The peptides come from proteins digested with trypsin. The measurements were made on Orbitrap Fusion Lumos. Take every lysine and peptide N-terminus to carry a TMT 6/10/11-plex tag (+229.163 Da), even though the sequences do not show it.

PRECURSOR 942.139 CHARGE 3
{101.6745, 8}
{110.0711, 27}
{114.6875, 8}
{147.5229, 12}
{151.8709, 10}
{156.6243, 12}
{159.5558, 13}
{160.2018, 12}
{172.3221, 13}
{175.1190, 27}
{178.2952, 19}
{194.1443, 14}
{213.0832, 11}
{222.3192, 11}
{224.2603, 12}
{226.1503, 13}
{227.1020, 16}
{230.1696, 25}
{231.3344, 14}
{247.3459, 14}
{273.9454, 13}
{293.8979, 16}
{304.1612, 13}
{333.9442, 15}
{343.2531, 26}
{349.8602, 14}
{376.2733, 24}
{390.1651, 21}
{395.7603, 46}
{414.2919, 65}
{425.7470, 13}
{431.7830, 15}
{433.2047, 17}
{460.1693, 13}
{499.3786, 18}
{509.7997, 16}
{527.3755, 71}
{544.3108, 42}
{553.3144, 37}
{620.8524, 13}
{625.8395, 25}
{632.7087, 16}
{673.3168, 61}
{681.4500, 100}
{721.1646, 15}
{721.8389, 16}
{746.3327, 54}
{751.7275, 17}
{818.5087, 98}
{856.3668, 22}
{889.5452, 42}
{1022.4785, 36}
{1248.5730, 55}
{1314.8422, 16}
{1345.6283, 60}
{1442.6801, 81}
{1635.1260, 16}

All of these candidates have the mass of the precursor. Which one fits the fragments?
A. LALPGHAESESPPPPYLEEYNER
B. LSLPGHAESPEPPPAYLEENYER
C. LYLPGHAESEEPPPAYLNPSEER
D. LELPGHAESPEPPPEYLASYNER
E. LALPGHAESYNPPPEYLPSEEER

LALPGHAESYNPPPEYLPSEEER, choice E. For the b and y ions, the match counts are 10 for A, 3 for B, 4 for C, 3 for D and 18 for E.

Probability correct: 99%
Ion assignments: y1 at 175.1190; y2 at 304.1612; y3 at 433.2047; y6 at 746.3327; y8 at 1022.4785; y10 at 1248.5730; y11 at 1345.6283; y11++ at 673.3168; y12 at 1442.6801; y12++ at 721.8389; b1 at 343.2531; b2 at 414.2919; b3 at 527.3755; b5 at 681.4500; b6 at 818.5087; b7 at 889.5452; b8++ at 509.7997; b9++ at 553.3144; b9-H2O++ at 544.3108; b10-H2O++ at 625.8395; a3 at 499.3786; PE internal at 227.1020; PEY internal at 390.1651; H immonium at 110.0711; whole tag at 230.1696